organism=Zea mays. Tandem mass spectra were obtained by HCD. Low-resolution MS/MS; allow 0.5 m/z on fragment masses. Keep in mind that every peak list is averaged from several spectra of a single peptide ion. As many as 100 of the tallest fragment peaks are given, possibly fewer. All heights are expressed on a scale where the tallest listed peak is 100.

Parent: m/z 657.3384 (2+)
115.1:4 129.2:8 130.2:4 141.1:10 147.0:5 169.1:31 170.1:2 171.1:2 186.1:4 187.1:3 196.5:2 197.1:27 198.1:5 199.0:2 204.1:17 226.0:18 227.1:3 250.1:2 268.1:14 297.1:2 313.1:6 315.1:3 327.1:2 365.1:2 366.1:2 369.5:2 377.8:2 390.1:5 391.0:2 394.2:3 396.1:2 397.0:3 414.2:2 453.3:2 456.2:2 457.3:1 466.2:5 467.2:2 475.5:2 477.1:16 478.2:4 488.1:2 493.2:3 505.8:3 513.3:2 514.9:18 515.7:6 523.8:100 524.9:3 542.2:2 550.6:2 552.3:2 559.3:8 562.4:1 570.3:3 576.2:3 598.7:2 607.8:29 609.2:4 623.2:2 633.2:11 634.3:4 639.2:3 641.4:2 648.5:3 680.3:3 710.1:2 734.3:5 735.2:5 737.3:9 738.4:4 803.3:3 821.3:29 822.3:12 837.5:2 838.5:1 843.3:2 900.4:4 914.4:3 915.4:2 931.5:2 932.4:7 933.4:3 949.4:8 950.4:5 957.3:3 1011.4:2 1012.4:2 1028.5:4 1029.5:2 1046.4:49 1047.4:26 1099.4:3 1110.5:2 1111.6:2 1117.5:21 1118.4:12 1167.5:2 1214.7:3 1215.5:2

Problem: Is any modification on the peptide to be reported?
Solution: No modifications to list.

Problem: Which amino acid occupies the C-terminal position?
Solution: Lysine [K].

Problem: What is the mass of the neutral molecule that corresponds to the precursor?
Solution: It comes to 1312.662 Da, via (m/z − 1.00728) × 2.

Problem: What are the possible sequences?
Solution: VPAPQSTGVSGEGK (confidence 99%)

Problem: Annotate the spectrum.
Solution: [(147.0, "y1"), (169.1, "a2"), (186.1, "y2-H2O"), (197.1, "b2"), (204.1, "y2"), (250.1, "b3-H2O"), (268.1, "b3"), (315.1, "y3-H2O"), (365.1, "b4"), (390.1, "y4"), (391.0, "y4 iso1"), (477.1, "y5"), (478.2, "y5 iso1"), (493.2, "b5"), (514.9, "y11-H2O²⁺"), (523.8, "y11²⁺"), (559.3, "y12²⁺ or y6-NH3"), (576.2, "y6"), (607.8, "y13²⁺"), (633.2, "y7"), (634.3, "y7 iso1"), (734.3, "y8"), (803.3, "y9-H2O"), (821.3, "y9"), (822.3, "y9 iso1"), (837.5, "b9"), (838.5, "b9 iso1"), (932.4, "y10-NH3"), (933.4, "y10-NH3 iso1"), (949.4, "y10"), (950.4, "y10 iso1"), (1028.5, "y11-H2O"), (1046.4, "y11"), (1047.4, "y11 iso1"), (1099.4, "y12-H2O"), (1110.5, "b12"), (1111.6, "b12 iso1"), (1117.5, "y12"), (1118.4, "y12 iso1"), (1167.5, "b13"), (1214.7, "y13"), (1215.5, "y13 iso1")]

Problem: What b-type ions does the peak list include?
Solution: b2, b3, b4, b5, b9, b12 and b13.